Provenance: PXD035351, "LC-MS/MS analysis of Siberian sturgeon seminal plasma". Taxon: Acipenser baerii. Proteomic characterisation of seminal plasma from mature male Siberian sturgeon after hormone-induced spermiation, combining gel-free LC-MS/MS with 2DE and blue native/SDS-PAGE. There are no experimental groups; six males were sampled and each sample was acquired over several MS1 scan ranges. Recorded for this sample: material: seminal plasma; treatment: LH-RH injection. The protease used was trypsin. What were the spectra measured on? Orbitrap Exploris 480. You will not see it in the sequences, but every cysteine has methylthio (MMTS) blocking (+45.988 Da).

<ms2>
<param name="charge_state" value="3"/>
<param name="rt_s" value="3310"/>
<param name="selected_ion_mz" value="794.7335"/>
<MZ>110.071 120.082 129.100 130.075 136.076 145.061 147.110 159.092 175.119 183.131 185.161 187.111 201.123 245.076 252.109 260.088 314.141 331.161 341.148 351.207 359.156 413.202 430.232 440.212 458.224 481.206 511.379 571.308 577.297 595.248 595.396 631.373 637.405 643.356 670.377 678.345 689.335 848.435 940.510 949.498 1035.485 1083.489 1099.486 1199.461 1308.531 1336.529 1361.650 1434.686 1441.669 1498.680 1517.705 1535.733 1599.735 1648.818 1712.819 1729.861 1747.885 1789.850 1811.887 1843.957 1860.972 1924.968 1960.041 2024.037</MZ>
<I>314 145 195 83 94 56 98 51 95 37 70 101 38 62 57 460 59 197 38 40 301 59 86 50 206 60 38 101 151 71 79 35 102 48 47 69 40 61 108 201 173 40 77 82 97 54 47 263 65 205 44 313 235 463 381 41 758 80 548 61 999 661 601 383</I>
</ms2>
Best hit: SGDVVIVLTGWRPGSGYTNTM[Oxidation]R
Match confidence: 0.95
Mods: oxidation on M21; Formula: C103H164N30O33S; Calculated mass: 2381.1798 Da; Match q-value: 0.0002
Fragment assignments: y1 175.119, y10 1099.486, y12 1441.669, y13 1498.680, y14 1599.735, y15 1712.819, y16 1811.887, y17 1924.968, y18 2024.037, b2 145.061, b3 260.088, b4 359.156, b5 458.224, b6 571.308, b7 670.377, y10-CH4SO 1035.485, y13-CH4SO 1434.686, y14-CH4SO 1535.733, y15-CH4SO 1648.818, y16-CH4SO 1747.885, y17-CH4SO 1860.972, y18-CH4SO 1960.041, b4-H2O 341.148, b5-H2O 440.212, a4 331.161, a5 430.232, immonium Y 136.076, immonium W 159.092